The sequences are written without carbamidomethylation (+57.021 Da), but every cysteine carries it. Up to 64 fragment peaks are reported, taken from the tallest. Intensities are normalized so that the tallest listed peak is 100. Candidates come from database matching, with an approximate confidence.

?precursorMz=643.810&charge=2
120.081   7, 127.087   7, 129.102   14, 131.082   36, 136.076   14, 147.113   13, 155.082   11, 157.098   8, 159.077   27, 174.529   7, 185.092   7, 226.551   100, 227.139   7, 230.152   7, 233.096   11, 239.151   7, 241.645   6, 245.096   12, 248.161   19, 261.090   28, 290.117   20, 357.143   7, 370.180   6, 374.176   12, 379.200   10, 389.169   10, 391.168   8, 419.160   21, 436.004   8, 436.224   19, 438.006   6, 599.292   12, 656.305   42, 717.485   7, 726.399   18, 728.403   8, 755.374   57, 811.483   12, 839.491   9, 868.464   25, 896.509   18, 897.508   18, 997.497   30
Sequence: SAMEIVGYGMTK (prob. 0.99)
PTMs: none | Calculated mass: 1285.6046 Da | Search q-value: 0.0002 | Precursor neutral mass: 1285.605 Da
Ion assignments: 129.10 -> y1-H2O | 131.08 -> a2 | 136.08 -> Imm-Y | 147.11 -> y1 | 157.10 -> internal VG | 159.08 -> b2 | 230.15 -> y2-H2O | 233.10 -> internal MT | 248.16 -> y2 | 261.09 -> internal ME | 290.12 -> b3 | 374.18 -> internal MEI | 379.20 -> y3 | 391.17 -> a4 | 419.16 -> b4 | 436.22 -> y4 | 599.29 -> y5 | 656.31 -> y6 | 755.37 -> y7 | 868.46 -> y8 | 997.50 -> y9

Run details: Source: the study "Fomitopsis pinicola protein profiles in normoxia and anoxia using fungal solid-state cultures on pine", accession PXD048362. This sample is of Fomitopsis pinicola origin. Proteins were subjected to digestion with trypsin. Which instrument? Orbitrap Exploris 480.